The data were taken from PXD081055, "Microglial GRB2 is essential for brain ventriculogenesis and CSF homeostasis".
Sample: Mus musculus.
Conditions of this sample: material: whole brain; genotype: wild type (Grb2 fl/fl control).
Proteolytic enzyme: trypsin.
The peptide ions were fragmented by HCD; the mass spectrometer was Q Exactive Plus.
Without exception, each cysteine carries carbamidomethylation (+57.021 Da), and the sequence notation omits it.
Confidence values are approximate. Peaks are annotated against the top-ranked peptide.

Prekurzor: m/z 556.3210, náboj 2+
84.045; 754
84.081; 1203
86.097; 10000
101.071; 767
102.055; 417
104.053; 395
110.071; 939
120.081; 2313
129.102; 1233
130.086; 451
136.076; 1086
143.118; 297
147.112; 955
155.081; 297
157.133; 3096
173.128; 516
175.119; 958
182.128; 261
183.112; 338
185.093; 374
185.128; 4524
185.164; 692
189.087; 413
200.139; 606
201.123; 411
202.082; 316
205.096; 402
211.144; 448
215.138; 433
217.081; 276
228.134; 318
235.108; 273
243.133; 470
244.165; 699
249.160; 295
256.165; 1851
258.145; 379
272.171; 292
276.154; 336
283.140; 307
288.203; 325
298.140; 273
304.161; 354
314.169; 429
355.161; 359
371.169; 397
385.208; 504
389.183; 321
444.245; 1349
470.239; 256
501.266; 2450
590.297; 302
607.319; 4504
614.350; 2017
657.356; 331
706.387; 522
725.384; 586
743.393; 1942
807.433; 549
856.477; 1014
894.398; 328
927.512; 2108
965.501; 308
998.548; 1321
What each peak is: 147.112 y(1)+, 276.154 y(2)+, 444.245 y(4)+, 501.266 y(5)+, 614.350 y(6)+, 743.393 y(7)+, 856.477 y(8)+, 927.512 y(9)+, 998.548 y(10)+, 185.128 b(2)+, 256.165 b(3)+, 129.102 y(1)-H2O+, 130.086 y(1)-NH3+, 258.145 y(2)-H2O+, 725.384 y(7)-H2O+, 157.133 a(2)+, 155.081 internal GP, 215.138 internal LE-CO, 243.133 internal LE, 298.140 internal PAE, 314.169 internal ALE, 355.161 internal GPAE, 385.208 internal AALE, 84.045 E-H2O immonium, 84.081 K-NH3 immonium, 86.097 L/I immonium, 102.055 E immonium
Best candidate: IAALELGPAEK [0.99]
Mods: none; Molecular formula: C50H86N12O16; Calculated monoisotopic mass: 1110.6285 Da; Intensity explained: 64%; Cleavages seen: 9 of 10; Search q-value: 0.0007; Stretches of unproven order: P8-A9